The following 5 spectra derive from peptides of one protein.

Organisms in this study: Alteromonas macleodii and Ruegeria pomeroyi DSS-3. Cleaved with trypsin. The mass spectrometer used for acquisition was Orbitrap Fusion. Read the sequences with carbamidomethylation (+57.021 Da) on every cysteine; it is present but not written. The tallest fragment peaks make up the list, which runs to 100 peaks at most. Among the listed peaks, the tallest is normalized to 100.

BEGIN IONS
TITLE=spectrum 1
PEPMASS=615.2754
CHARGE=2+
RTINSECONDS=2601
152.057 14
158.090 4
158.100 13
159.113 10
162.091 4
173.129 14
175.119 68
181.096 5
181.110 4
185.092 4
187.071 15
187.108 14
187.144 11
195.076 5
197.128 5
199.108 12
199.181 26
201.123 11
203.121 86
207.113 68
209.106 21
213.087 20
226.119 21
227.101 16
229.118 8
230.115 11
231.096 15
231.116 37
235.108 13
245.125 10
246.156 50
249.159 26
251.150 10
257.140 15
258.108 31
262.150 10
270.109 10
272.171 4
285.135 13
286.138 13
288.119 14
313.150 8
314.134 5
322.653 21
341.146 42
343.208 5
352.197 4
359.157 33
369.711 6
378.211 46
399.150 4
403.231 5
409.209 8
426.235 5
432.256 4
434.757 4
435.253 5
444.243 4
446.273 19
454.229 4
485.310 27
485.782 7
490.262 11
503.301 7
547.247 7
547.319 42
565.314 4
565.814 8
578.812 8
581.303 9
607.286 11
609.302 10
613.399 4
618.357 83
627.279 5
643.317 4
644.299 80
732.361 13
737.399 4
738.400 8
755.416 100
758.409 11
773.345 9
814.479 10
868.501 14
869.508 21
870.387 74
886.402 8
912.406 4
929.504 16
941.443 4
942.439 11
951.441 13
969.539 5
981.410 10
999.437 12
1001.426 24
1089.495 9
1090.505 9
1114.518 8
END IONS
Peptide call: MVEPEPGEDAR
Reliability: secure
Competing matches: none
Fragment assignments: 158.090 -> y1-NH3; 175.119 -> y1; 203.121 -> a2; 231.116 -> b2; 246.156 -> y2; 322.653 -> y6^2; 399.150 -> int. PGED; 547.247 -> y5; 627.279 -> y6-NH3; 644.299 -> y6; 773.345 -> y7; 870.387 -> y8; 999.437 -> y9
Looks chimeric with: AGETIHATALSR (2+), giving 258.108 -> b3; 262.150 -> y2; 359.157 -> b4; 446.273 -> y4; 547.319 -> y5; 609.302 -> b6; 618.357 -> y6; 755.416 -> y7; 868.501 -> y8

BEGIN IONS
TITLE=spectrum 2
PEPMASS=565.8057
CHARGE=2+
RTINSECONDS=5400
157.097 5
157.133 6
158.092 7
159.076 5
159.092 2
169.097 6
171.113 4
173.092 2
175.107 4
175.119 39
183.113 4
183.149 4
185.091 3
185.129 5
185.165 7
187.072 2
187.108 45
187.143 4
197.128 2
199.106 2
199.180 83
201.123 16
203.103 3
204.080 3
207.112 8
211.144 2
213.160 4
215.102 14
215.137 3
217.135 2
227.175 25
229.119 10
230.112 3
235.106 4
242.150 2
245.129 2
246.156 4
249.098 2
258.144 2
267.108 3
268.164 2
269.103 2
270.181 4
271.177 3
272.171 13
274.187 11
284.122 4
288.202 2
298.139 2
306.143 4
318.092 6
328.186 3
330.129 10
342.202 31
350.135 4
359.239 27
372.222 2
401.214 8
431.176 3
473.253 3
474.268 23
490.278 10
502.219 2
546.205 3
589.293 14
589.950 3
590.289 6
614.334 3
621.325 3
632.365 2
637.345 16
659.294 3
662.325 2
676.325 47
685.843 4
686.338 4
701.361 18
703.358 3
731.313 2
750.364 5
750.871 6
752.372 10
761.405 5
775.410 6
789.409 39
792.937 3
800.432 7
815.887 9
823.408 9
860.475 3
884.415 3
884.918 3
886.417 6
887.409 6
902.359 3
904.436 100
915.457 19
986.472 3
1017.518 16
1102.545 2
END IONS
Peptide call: LLDLSDDLAR
Reliability: secure
Competing matches: none
Fragment assignments: 157.133 -> int. LA-CO; 158.092 -> y1-NH3; 175.119 -> y1; 183.113 -> int. LS-H2O; 185.129 -> int. LA; 199.180 -> a2; 201.123 -> int. LS; 227.175 -> b2; 229.119 -> int. LD; 246.156 -> y2; 318.092 -> int. SDD; 342.202 -> b3; 359.239 -> y3; 431.176 -> int. DLSD; 474.268 -> y4; 589.293 -> y5; 659.294 -> y6-NH3; 676.325 -> y6; 789.409 -> y7; 886.417 -> y8-H2O; 887.409 -> y8-NH3; 904.436 -> y8; 1017.518 -> y9
Looks chimeric with: AAYADFPAFR (2+), giving 306.143 -> b3; 490.278 -> y4; 637.345 -> y5; 752.372 -> y6; 823.408 -> y7; 986.472 -> y8

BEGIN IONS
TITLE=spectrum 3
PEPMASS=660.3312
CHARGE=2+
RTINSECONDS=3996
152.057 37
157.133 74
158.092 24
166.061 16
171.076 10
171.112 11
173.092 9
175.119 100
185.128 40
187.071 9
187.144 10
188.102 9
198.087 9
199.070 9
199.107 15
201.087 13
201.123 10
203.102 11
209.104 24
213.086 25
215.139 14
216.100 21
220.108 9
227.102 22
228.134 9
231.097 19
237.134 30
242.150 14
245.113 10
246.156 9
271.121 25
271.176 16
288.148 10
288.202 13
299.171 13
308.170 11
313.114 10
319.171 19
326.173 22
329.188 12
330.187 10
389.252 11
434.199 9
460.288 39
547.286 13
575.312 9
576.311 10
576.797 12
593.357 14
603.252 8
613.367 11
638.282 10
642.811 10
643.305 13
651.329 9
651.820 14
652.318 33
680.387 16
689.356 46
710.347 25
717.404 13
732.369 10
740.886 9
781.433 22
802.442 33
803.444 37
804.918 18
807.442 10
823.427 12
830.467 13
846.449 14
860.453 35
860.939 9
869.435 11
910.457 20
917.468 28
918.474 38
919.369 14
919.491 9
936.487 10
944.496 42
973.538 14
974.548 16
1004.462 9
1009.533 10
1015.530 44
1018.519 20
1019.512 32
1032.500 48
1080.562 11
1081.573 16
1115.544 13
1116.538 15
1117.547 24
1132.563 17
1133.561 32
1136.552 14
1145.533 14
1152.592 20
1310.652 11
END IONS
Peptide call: MRGEEMNALLR
Reliability: secure
Competing matches: none
Fragment assignments: 158.092 -> y1-NH3; 175.119 -> y1; 271.121 -> b2-NH3; 271.176 -> y2-NH3; 288.148 -> b2; 288.202 -> y2; 603.252 -> b5; 651.329 -> parent-H2O^2; 651.820 -> parent-NH3^2; 717.404 -> y6; 846.449 -> y7; 919.369 -> b8; 1032.500 -> y9; 1117.547 -> a10; 1145.533 -> b10
Looks chimeric with: ALNTDINDATIR (2+), giving 185.128 -> b2; 299.171 -> b3; 389.252 -> y3; 460.288 -> y4; 575.312 -> y5; 689.356 -> y6; 802.442 -> y7; 917.468 -> y8

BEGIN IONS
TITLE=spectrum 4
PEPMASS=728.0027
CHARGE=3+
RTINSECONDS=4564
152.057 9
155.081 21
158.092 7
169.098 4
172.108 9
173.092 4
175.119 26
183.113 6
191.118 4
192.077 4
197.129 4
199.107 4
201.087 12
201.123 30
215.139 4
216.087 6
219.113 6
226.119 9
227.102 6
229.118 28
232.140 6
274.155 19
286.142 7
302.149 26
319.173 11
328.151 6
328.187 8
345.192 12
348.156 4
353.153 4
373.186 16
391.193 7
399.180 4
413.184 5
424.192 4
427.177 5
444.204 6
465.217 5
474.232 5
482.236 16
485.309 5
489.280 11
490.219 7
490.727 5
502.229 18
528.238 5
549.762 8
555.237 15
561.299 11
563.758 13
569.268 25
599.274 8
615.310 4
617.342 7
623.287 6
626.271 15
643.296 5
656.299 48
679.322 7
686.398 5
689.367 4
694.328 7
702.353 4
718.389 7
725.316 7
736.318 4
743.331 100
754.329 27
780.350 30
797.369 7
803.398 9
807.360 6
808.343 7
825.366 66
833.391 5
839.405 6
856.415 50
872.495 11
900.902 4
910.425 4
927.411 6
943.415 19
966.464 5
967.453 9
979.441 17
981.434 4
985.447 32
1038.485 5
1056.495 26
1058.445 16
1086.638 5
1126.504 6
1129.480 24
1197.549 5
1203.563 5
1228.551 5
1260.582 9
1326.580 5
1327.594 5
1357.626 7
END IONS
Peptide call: MASHQAQAPGFAELSSSYSGR
Reliability: secure
Competing matches: none
Fragment assignments: 155.081 -> int. PG; 158.092 -> y1-NH3; 169.098 -> int. AP; 173.092 -> int. AE-CO; 175.119 -> y1; 183.113 -> int. LS-H2O; 191.118 -> int. FA-CO; 201.087 -> int. AE; 201.123 -> int. LS; 219.113 -> int. FA; 226.119 -> int. APG; 232.140 -> y2; 302.149 -> y3-NH3; 319.173 -> y3; 348.156 -> int. FAE; 353.153 -> int. SHQ; 373.186 -> int. APGF; 399.180 -> a4; 413.184 -> b8^2; 424.192 -> int. ASHQ; 427.177 -> b4; 465.217 -> int. HQAQ; 482.236 -> y4; 490.219 -> b10^2; 502.229 -> int. PGFAE; 555.237 -> b5; 563.758 -> b11^2; 569.268 -> y5; 599.274 -> b12^2; 615.310 -> int. PGFAEL; 626.271 -> b6; 656.299 -> y6; 679.322 -> y13^2; 725.316 -> y7-H2O; 736.318 -> b7-H2O; 743.331 -> y7; 754.329 -> b7; 797.369 -> a8; 808.343 -> b8-NH3; 825.366 -> b8; 856.415 -> y8; 967.453 -> y9-H2O; 979.441 -> b10; 985.447 -> y9; 1038.485 -> y10-H2O; 1056.495 -> y10; 1126.504 -> b11; 1197.549 -> b12; 1203.563 -> y11; 1260.582 -> y12; 1326.580 -> b13; 1327.594 -> b13 13C; 1357.626 -> y13
Looks chimeric with: DLVADYPTYEDR (2+), giving 229.118 -> b2; 328.187 -> b3; 780.350 -> y6; 943.415 -> y7; 1058.445 -> y8; 1129.480 -> y9; 1228.551 -> y10

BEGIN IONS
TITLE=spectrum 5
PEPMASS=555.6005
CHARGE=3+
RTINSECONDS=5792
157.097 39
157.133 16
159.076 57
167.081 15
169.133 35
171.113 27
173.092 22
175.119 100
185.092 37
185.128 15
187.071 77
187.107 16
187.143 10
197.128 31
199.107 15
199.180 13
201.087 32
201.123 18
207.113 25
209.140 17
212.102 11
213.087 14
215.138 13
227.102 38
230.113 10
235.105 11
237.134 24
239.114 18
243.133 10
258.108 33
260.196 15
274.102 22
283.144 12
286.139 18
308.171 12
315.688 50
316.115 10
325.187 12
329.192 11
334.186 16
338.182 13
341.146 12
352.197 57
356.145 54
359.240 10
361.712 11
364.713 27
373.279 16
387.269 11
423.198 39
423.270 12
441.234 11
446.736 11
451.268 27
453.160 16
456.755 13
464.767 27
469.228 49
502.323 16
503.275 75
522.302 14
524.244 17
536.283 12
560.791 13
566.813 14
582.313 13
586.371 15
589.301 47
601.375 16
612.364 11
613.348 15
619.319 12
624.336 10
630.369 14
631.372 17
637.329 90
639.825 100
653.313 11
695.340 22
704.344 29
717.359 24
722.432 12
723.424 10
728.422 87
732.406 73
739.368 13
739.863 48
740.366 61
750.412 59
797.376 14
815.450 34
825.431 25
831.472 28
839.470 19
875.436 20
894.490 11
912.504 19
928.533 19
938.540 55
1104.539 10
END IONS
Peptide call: ADAETGDLFDALRDR
Reliability: secure
Competing matches: none
Fragment assignments: 159.076 -> a2; 175.119 -> y1; 187.071 -> b2; 230.113 -> a3; 258.108 -> b3; 274.102 -> int. TGD; 286.139 -> int. GDL; 315.688 -> y5^2; 316.115 -> int. DAE; 446.736 -> y7^2; 503.275 -> y8^2; 560.791 -> y9^2; 589.301 -> y10^2; 630.369 -> y5; 639.825 -> y11^2; 695.340 -> y12-H2O^2; 704.344 -> y12^2; 739.863 -> y13^2; 740.366 -> y13^2 13C; 797.376 -> y14^2; 875.436 -> y7-NH3

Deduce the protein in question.
DNA mismatch repair protein MutL (mutL, Q5LN50, Ruegeria pomeroyi).

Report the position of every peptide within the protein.
ADAETGDLFDALRDR (213-227), MASHQAQAPGFAELSSSYSGR (385-405), MVEPEPGEDAR (406-416), LLDLSDDLAR (499-508), MRGEEMNALLR (578-588).

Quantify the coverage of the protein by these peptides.
Out of 621 residues, 68; that is 11%.